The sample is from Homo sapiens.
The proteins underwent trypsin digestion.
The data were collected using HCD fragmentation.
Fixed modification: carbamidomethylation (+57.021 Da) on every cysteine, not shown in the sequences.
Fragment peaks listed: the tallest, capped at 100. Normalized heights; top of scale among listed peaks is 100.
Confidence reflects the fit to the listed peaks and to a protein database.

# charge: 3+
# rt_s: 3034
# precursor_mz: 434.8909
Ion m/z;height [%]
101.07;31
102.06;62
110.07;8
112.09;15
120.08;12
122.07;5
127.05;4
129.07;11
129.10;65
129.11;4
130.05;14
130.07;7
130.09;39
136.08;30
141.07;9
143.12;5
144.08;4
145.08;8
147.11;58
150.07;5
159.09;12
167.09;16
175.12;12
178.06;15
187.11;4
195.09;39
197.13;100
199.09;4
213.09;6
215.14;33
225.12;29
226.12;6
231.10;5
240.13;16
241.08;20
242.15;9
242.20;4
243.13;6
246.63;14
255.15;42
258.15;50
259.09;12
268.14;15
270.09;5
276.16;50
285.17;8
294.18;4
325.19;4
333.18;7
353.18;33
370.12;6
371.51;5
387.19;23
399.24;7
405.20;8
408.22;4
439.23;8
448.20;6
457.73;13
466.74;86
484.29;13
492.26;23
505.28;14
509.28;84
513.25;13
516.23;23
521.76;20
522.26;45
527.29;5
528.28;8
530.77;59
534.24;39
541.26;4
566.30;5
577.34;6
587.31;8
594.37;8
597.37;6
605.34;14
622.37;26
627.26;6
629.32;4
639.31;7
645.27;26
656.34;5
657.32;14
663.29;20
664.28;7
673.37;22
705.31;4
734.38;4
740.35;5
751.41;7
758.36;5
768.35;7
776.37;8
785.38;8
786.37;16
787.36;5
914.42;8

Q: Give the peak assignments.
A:
147.11	y1 +K
276.16	y2 +E
405.20	y3 +E
534.24	y4 +E
663.29	y5 +E
776.37	y6 +L
466.74	y7++ +R
530.77	y8++ +Q
587.31	y9++ +L
243.13	b2 +EL
129.10	y1-H2O
130.09	y1-NH3
258.15	y2-H2O
387.19	y3-H2O
516.23	y4-H2O
645.27	y5-H2O
758.36	y6-H2O
457.73	y7-H2O++
521.76	y8-H2O++
522.26	y8-NH3++
225.12	b2-H2O
353.18	b3-H2O
509.28	b4-H2O
255.15	b4-H2O++
622.37	b5-H2O
751.41	b6-H2O
102.06	a1
215.14	a2
231.10	internal EE-CO
241.08	internal EE-H2O
242.15	internal LQ
259.09	internal EE
285.17	internal QR
399.24	internal RLE
528.28	internal RLEE
101.07	Q immonium
112.09	R-NH3 immonium
129.11	R immonium

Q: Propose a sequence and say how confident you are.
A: ELQRLEEEEK - near certain, 99%

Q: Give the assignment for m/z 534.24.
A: The signal at m/z 534.24 is annotated y4: the last 4 residues (EEEK), charge 1+.